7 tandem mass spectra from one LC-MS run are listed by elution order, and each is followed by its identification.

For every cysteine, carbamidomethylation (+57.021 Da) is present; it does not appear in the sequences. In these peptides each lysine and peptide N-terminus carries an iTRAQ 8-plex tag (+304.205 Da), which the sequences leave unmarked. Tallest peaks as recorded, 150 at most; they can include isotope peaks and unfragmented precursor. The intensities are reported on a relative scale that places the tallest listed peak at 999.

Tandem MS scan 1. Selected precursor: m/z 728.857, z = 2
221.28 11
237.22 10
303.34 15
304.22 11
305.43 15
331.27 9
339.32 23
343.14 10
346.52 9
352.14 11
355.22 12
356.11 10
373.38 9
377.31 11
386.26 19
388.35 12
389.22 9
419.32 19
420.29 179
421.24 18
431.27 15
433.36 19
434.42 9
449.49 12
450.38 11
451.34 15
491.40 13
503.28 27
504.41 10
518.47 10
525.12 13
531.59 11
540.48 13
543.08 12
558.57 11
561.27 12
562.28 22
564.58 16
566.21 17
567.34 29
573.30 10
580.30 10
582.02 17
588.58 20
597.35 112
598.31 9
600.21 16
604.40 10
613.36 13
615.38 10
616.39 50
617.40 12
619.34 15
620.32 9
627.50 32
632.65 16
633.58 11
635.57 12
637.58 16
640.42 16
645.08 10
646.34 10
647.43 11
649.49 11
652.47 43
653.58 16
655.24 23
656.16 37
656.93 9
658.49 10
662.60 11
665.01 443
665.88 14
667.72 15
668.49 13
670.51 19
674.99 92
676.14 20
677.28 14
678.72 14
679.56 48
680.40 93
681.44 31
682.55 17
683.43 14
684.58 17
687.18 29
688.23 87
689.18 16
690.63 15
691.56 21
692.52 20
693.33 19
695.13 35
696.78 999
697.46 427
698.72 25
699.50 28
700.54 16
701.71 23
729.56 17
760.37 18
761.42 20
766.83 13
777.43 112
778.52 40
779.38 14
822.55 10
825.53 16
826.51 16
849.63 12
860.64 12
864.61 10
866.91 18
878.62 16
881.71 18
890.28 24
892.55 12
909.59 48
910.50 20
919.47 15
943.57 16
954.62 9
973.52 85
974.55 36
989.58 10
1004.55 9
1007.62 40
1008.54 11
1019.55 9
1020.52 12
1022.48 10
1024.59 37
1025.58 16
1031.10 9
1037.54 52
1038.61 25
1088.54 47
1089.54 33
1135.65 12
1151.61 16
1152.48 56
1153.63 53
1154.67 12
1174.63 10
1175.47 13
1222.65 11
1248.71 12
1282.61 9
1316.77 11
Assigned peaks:
y(8)+: 1037.54
b(1)+: 420.29
b(2)+: 567.34
b(6)+: 1007.62
y(4)-NH3+: 562.28
a(3)+: 652.47
y(5)+ or b(3)+: 680.40
y(6)+ or b(4)+: 777.43
b(1)+ M+1: 421.24
b(6)+ M+1: 1008.54
y(8)+ M+1: 1038.61
Candidate: DM(ox)IPTEM(ox)QR 90%

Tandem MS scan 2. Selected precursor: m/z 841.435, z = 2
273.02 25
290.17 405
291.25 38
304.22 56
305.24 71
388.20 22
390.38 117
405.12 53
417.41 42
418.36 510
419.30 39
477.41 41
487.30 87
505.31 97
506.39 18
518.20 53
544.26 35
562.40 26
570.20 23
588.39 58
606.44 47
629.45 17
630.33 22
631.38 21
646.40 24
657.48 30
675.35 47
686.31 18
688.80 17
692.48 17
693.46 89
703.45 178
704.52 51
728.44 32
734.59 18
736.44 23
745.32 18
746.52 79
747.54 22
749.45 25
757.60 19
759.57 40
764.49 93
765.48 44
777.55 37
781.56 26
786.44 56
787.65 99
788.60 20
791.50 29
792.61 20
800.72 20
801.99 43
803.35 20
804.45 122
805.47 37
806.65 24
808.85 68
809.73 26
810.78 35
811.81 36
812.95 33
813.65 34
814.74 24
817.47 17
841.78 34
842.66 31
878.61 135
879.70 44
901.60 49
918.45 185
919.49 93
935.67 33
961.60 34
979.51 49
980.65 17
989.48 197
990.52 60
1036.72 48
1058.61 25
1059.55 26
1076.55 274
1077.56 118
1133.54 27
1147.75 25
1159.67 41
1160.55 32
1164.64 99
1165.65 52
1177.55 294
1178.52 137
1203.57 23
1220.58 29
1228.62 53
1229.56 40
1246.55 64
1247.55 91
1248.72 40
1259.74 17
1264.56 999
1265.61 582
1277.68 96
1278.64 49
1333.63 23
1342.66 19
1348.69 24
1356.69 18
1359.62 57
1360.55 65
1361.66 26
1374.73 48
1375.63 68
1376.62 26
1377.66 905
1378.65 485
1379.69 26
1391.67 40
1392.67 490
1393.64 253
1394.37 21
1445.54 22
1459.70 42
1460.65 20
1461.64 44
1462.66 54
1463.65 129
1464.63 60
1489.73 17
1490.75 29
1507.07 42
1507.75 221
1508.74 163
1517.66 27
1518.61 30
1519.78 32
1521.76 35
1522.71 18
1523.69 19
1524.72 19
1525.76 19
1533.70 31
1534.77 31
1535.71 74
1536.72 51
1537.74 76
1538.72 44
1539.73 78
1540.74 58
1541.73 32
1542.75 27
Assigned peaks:
y(2)+: 290.17
y(3)+: 405.12
y(4)+: 518.20
y(5)+: 646.40
y(6)+: 703.45
y(7)+: 804.45
y(8)+: 918.45
y(9)+: 989.48
y(10)+: 1076.55
y(11)+: 1177.55
y(12)+: 1264.56
b(1)+: 418.36
b(2)+: 505.31
b(3)+: 606.44
b(4)+: 693.46
b(5)+: 764.49
b(6)+: 878.61
b(7)+: 979.51
b(8)+: 1036.72
b(9)+: 1164.64
b(10)+: 1277.68
b(11)+: 1392.67
b(12)+: 1507.75
y(3)-NH3+: 388.20
y(7)-H2O+: 786.44
y(12)-H2O+: 1246.55
y(12)-NH3+: 1247.55
b(2)-H2O+: 487.30
b(3)-H2O+: 588.39
b(4)-H2O+: 675.35
b(5)-H2O+: 746.52
b(7)-H2O+: 961.60
b(10)-H2O+: 1259.74
b(11)-H2O+: 1374.73
b(12)-H2O+: 1489.73
b(12)-NH3+: 1490.75
a(1)+: 390.38
a(2)+: 477.41
a(5)+: 736.44
b(1)+ M+1: 419.30
b(2)+ M+1: 506.39
y(6)+ M+1: 704.52
b(5)-H2O+ M+1: 747.54
b(5)+ M+1: 765.48
y(7)+ M+1: 805.47
b(6)+ M+1: 879.70
y(8)+ M+1: 919.49
b(7)+ M+1: 980.65
y(9)+ M+1: 990.52
y(10)+ M+1: 1077.56
b(9)+ M+1: 1165.65
y(11)+ M+1: 1178.52
y(12)-NH3+ M+1: 1248.72
y(12)+ M+1: 1265.61
b(10)+ M+1: 1278.64
b(11)+ M+1: 1393.64
b(12)+ M+1: 1508.74
Candidate: LSTSANTGQIDDR 99%

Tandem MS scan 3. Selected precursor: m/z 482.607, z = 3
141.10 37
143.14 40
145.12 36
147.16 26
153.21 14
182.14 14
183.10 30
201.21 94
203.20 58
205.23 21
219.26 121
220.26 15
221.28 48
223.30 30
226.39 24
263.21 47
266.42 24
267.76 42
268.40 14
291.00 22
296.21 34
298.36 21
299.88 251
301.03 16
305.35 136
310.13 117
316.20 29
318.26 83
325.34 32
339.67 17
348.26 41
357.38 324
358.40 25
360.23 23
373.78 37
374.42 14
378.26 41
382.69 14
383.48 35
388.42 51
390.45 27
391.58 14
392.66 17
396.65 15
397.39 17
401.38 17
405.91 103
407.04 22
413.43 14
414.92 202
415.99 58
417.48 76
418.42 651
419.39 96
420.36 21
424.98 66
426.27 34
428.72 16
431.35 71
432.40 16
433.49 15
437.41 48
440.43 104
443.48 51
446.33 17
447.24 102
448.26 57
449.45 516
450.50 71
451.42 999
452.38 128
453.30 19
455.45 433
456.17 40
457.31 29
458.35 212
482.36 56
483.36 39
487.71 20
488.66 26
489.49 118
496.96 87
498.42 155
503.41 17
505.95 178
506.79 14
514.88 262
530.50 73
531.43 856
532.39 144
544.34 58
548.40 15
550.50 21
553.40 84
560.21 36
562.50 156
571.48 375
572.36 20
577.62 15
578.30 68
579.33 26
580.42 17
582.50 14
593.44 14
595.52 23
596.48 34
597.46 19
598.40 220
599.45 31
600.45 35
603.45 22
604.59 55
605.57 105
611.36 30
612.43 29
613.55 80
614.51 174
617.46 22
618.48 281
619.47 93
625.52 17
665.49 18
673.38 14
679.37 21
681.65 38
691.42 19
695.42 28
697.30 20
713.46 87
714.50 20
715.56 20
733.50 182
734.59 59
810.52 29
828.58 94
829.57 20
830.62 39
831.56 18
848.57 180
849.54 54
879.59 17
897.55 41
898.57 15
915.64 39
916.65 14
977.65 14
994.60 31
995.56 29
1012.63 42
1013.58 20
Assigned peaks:
y(1)+: 451.42
y(2)+: 598.40
y(2)++: 299.88
y(3)+: 713.46
y(3)++: 357.38
y(4)+: 828.58
y(4)++: 414.92
y(5)++: 458.35
y(6)++: 514.88
b(1)+: 418.42
b(2)+: 531.43
b(3)+: 618.48
b(4)+: 733.50
b(5)+: 848.57
b(6)++: 498.42
y(3)-H2O+: 695.42
y(4)-H2O++: 405.91
y(5)-H2O++: 449.45
y(6)-H2O++: 505.95
b(3)-H2O+: 600.45
b(6)-H2O++: 489.49
b(1)+ M+1: 419.39
y(1)+ M+1: 452.38
b(2)+ M+1: 532.39
y(2)+ M+1: 599.45
b(3)+ M+1: 619.47
y(3)+ M+1: 714.50
b(4)+ M+1: 734.59
y(4)+ M+1: 829.57
b(5)+ M+1: 849.54
Candidate: LLSDDM(ox)K 99%

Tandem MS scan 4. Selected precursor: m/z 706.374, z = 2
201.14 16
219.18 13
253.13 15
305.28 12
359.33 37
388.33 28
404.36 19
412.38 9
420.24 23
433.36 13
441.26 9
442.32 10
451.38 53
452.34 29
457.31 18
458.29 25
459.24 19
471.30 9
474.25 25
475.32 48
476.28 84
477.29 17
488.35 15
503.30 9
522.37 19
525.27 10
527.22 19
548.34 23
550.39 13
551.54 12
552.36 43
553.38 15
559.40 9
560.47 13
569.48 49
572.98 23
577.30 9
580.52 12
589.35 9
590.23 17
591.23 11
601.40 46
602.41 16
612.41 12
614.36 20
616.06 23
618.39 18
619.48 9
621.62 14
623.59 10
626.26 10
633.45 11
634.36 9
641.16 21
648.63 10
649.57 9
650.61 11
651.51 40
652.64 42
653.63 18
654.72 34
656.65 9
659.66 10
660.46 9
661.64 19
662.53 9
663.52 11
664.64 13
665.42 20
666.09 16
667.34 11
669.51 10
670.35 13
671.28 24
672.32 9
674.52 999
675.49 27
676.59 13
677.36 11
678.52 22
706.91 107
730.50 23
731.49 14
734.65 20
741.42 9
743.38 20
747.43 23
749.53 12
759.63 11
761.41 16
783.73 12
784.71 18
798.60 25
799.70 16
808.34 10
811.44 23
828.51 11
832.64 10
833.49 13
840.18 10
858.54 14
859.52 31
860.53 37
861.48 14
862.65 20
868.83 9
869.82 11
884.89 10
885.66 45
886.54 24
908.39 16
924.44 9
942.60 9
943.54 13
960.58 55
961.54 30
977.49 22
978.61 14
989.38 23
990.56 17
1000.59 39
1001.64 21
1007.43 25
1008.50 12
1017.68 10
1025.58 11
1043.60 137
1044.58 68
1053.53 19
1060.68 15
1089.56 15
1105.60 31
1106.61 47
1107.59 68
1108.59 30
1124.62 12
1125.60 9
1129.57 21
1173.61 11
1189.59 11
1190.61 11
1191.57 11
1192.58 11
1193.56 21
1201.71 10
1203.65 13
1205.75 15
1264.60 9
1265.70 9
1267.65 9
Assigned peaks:
y(3)+: 359.33
y(5)+: 601.40
y(6)+: 730.50
y(7)+: 859.52
y(8)+: 960.58
b(1)+: 452.34
b(4)+: 811.44
b(3)-NH3+: 665.42
b(7)-H2O+: 1106.61
y(5)+ M+1: 602.41
y(6)+ M+1: 731.49
y(8)+ M+1: 961.54
Candidate: M(ox)TEELEALR 90%

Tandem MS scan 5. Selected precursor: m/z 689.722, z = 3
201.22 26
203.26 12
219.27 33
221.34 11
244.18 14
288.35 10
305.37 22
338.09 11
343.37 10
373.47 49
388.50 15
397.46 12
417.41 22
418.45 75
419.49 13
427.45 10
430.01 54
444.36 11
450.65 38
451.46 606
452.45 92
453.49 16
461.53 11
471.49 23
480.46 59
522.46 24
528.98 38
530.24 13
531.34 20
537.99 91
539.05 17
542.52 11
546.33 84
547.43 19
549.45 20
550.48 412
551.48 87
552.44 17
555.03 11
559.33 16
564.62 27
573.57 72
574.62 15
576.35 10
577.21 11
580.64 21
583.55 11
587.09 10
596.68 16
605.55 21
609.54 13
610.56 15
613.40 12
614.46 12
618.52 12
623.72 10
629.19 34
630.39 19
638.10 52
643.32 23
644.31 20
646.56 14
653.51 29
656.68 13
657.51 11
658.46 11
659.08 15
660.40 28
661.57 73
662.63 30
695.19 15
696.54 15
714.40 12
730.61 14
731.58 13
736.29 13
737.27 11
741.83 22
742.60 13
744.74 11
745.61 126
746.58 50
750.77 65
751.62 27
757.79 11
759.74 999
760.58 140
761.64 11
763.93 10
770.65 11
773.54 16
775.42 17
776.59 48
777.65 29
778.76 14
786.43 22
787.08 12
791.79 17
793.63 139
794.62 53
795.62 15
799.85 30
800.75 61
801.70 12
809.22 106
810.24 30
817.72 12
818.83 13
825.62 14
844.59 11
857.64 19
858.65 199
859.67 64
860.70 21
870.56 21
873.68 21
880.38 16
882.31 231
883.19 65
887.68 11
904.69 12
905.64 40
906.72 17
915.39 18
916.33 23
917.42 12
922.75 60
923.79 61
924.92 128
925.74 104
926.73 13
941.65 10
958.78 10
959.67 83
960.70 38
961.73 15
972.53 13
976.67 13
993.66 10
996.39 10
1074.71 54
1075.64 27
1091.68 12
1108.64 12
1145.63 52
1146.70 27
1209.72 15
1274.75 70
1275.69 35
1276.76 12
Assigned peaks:
y(1)+: 451.46
y(2)+: 550.48
y(4)+: 793.63
y(5)+: 922.75
y(8)++: 605.55
b(1)+: 418.45
b(4)+: 745.61
b(5)+: 858.65
b(6)+: 959.67
b(6)++: 480.46
b(7)+: 1074.71
b(7)++: 537.99
b(8)++: 573.57
b(9)+: 1274.75
b(9)++: 638.10
b(11)++: 759.74
b(12)++: 809.22
y(3)-H2O+: 661.57
y(4)-NH3+: 776.59
y(5)-NH3+: 905.64
b(1)+ M+1: 419.49
y(1)+ M+1: 452.45
y(2)+ M+1: 551.48
y(3)-H2O+ M+1: 662.63
b(4)+ M+1: 746.58
y(4)-NH3+ M+1: 777.65
y(4)+ M+1: 794.62
b(5)+ M+1: 859.67
y(5)-NH3+ M+1: 906.72
b(6)+ M+1: 960.70
b(7)+ M+1: 1075.64
b(9)+ M+1: 1275.69
Candidate: LQQALTDAENEVK 99%

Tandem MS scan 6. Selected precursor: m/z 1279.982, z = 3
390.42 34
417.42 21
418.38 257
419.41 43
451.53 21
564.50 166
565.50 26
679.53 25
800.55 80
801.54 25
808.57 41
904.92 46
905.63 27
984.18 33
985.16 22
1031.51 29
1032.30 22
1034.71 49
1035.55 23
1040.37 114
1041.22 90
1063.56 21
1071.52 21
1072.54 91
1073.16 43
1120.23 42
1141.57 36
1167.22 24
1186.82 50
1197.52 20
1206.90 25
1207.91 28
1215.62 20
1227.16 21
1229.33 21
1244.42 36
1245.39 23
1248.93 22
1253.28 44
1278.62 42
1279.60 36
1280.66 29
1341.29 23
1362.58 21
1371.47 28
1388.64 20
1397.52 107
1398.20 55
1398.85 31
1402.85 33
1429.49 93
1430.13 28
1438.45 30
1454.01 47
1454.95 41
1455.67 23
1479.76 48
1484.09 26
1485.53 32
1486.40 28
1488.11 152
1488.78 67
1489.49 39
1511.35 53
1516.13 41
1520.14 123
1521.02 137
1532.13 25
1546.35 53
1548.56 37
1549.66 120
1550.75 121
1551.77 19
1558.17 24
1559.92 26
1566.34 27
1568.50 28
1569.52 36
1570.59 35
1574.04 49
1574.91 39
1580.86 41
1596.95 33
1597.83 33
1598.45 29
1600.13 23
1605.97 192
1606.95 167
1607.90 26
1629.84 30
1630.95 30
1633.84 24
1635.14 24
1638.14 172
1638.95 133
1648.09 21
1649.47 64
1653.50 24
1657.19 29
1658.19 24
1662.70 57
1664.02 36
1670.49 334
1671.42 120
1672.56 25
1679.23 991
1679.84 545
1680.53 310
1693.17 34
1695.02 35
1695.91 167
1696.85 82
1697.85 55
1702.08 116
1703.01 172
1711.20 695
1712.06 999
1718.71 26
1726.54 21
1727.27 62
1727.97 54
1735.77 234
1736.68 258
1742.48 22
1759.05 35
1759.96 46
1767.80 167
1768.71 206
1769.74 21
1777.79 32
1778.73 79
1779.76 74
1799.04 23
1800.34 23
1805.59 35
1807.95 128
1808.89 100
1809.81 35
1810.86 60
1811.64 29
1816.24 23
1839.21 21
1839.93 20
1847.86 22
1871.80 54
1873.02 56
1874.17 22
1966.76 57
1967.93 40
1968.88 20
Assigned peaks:
y(2)+: 564.50
y(3)+: 679.53
y(4)+: 808.57
y(6)+: 1034.71
y(23)++: 1520.14
y(25)++: 1605.97
y(27)++: 1711.20
b(1)+: 418.38
b(5)+: 800.55
b(13)+: 1695.91
b(26)++: 1638.14
y(11)-H2O+: 1559.92
y(27)-H2O++: 1702.08
a(1)+: 390.42
b(1)+ M+1: 419.41
y(2)+ M+1: 565.50
b(5)+ M+1: 801.54
y(6)+ M+1: 1035.55
b(13)+ M+1: 1696.85
Candidate: LPIGDVATQYFADRDM(ox)FCAGRVPEEDLK 90%

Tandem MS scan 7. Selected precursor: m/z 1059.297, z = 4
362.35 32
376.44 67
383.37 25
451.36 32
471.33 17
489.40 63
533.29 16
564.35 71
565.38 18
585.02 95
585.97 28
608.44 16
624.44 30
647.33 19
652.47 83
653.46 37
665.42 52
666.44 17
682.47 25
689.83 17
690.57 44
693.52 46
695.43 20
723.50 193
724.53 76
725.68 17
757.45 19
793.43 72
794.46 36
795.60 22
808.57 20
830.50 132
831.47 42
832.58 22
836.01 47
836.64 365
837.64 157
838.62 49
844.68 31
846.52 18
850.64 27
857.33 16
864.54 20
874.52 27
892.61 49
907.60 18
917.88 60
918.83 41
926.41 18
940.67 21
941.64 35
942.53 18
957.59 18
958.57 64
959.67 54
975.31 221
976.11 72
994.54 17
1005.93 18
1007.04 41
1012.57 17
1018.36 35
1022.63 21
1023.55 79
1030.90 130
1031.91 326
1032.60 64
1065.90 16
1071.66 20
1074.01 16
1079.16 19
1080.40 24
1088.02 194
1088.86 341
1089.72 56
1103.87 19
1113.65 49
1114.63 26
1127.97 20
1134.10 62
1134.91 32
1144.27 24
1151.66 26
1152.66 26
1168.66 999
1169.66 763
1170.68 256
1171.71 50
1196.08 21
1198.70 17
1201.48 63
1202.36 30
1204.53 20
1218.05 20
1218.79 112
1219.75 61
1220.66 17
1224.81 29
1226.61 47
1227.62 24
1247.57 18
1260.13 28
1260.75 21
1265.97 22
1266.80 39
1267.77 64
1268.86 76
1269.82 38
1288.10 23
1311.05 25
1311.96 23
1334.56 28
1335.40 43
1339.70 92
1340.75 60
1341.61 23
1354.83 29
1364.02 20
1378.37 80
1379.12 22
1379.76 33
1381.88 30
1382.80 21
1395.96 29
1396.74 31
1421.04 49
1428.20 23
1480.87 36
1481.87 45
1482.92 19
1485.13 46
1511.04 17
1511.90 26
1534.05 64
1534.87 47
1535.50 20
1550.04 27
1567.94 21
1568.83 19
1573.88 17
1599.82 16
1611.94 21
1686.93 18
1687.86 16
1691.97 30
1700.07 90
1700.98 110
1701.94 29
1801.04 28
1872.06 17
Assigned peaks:
y(3)+: 451.36
y(4)+: 564.35
y(5)+: 693.52
y(6)+: 830.50
y(7)+: 958.57
y(9)+: 1168.66
y(9)++: 585.02
y(10)+: 1267.77
y(13)+: 1611.94
y(17)++: 1030.90
y(29)++: 1700.07
b(1)+: 376.44
b(2)+: 489.40
b(3)+: 652.47
b(4)+: 723.50
b(5)+: 836.64
b(9)+: 1218.79
b(10)+: 1381.88
b(11)+: 1480.87
b(12)+: 1567.94
b(15)++: 975.31
b(16)++: 1031.91
b(17)++: 1088.02
b(20)++: 1268.86
y(9)-NH3+: 1151.66
a(3)+: 624.44
y(4)+ M+1: 565.38
b(3)+ M+1: 653.46
b(4)+ M+1: 724.53
y(6)+ M+1: 831.47
b(5)+ M+1: 837.64
y(9)+ M+1: 1169.66
b(9)+ M+1: 1219.75
b(10)+ M+1: 1382.80
b(12)+ M+1: 1568.83
Candidate: ALYAIPGLDYVSHEDILPYTSTDQVPIQHELFER 99%

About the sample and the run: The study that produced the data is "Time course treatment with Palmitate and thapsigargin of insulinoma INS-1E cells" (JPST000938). Taxon: Rattus rattus. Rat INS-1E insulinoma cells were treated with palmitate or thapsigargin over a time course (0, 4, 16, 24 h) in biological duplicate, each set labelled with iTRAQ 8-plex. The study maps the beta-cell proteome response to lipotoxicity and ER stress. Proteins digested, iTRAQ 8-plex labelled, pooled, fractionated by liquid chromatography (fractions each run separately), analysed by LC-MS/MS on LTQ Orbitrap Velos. Sample details: material: INS-1E insulinoma cells; strain: INS-1E. Cleavage enzyme: trypsin. The spectra come from LTQ Orbitrap Velos, and fragmentation was by CID. Fragments were measured at unit resolution, so match them within 0.5 m/z.